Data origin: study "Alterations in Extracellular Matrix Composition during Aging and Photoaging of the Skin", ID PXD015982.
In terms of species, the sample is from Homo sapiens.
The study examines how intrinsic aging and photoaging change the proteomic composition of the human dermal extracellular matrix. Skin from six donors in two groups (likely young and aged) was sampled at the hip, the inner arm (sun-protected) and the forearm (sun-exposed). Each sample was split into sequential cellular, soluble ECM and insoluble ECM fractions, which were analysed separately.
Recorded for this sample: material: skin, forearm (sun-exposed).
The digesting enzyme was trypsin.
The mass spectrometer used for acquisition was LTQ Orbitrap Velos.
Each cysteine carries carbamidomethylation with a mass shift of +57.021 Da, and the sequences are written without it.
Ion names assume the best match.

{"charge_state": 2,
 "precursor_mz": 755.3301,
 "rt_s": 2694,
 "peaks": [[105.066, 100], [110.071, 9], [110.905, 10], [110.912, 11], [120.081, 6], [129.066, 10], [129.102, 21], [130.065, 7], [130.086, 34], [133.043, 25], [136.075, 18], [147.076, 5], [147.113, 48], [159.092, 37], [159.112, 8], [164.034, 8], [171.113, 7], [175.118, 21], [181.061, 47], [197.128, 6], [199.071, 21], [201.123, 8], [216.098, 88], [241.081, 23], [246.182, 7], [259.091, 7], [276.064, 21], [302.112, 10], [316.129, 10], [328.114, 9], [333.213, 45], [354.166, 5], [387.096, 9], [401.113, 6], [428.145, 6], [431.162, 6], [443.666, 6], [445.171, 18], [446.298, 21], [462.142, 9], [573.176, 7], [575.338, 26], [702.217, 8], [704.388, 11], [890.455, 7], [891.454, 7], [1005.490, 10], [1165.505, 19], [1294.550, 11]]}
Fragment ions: y1-H2O+ (129.102), y1-NH3+ (130.086), imm(C(cam)) (133.043), y1+ (147.113), imm(W) (159.092), b2-NH3+ (199.071), IS internal (201.123), b2+ (216.098), EE-H2O internal (241.081), y2+ (246.182), EE internal (259.091), CD internal (276.064), DW internal (302.112), WE internal (316.129), b3-NH3+ (328.114), y3+ (333.213), WEE internal (445.171), y4+ (446.298), CDW internal (462.142), y5+ (575.338), y6+ (704.388), y7+ (890.455), y7+ 13C (891.454), y8+ (1005.490), y9+ (1165.505), y10+ (1294.550)
Likeliest peptide: SQECDWEEISVK
Certainty: firm, 99%
Mods: only the fixed ones; Formula: C63H96N16O25S; Monoisotopic mass: 1508.6453 Da; Explained intensity: 63%; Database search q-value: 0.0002; From protein: Periplakin (PPL, O60437)